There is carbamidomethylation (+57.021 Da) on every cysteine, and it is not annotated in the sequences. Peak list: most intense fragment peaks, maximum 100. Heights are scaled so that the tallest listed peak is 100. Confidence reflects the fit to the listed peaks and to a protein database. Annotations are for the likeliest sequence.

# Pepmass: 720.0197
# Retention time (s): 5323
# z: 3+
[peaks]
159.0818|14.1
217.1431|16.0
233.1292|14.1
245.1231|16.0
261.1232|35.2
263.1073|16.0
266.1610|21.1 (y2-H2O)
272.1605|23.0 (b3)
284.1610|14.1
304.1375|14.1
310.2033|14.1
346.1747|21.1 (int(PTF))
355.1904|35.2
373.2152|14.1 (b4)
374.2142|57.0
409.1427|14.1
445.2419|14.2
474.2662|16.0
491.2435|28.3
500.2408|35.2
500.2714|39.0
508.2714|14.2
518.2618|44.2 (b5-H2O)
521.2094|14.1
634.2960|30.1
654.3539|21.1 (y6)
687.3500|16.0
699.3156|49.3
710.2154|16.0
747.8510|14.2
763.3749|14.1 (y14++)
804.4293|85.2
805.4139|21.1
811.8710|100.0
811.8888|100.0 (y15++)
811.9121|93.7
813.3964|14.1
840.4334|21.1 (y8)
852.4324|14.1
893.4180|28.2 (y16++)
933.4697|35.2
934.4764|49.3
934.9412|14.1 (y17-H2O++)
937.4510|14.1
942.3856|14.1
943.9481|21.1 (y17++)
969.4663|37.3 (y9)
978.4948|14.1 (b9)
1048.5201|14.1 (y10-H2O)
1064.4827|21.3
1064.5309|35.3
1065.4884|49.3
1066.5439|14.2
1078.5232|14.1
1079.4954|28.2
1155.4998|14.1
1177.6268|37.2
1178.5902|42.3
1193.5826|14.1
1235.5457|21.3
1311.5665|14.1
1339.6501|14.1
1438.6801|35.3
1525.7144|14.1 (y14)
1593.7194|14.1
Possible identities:
#1 GTLTYPPTFNPEADADALHK (confidence 90%)
Calculated mass: 2157.0378 Da
Explained intensity: 24%
Protein match: Annexin (D915_002889, A0A4E0RFB1)
Residues: 71-90
Organism: Fasciola hepatica
Residues the ladder does not order: G1-L3, P7-F9, N10-P11, A13-D14, A15-K20

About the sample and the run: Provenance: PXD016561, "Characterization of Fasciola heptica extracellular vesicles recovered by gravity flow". Sample from Fasciola hepatica. Experimental condition: material: extracellular vesicles from excretory-secretory products; time: adult stage, 5 h culture; extract: gravity flow dialysis isolation. Proteins were digested with trypsin.